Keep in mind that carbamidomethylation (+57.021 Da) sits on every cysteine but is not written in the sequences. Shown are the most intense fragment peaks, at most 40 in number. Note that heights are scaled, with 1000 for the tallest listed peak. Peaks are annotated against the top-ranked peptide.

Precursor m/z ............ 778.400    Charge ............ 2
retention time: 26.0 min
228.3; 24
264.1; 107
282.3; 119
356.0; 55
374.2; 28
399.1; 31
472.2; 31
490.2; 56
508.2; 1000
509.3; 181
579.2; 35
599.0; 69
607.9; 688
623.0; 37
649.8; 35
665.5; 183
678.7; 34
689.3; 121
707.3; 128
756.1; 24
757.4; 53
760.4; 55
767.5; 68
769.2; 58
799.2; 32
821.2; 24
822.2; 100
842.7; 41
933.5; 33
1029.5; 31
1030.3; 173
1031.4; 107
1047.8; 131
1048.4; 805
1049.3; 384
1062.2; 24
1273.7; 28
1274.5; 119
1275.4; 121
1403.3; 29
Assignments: y4 508.2 | b10 1048.4 | y11²⁺ 607.9 | b10 isotope 1049.3 | y12²⁺ 665.5 | y4 isotope 509.3 | b10-H2O 1030.3 | y2 282.3 | b12 1274.5 | y2-H2O 264.1 | b10-H2O isotope 1031.4 | y4-H2O 490.2 | y6 757.4 | y5 623.0 | y10²⁺ 579.2 | b9 933.5 | b8 799.2 | b4 399.1
Hits:
1) LLDGPSTDK[+6.0201]DPEEK[+6.0201] (prob. 99%)
Mods: a heavy SILAC label on K9 and a heavy SILAC label on K14
Calculated mass: 1554.7816 Da
Share of listed intensity explained: 77%
Measured neutral mass: 1554.785 Da

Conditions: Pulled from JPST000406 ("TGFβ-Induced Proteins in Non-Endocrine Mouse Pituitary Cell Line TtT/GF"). The sample material stems from Mus musculus. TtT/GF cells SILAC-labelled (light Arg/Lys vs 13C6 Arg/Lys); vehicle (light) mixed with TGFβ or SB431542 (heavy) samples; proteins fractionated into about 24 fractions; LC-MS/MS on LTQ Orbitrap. The digesting enzyme was trypsin. Note that the instrument was LTQ Orbitrap. Expect fragment mass errors of up to 0.5 m/z.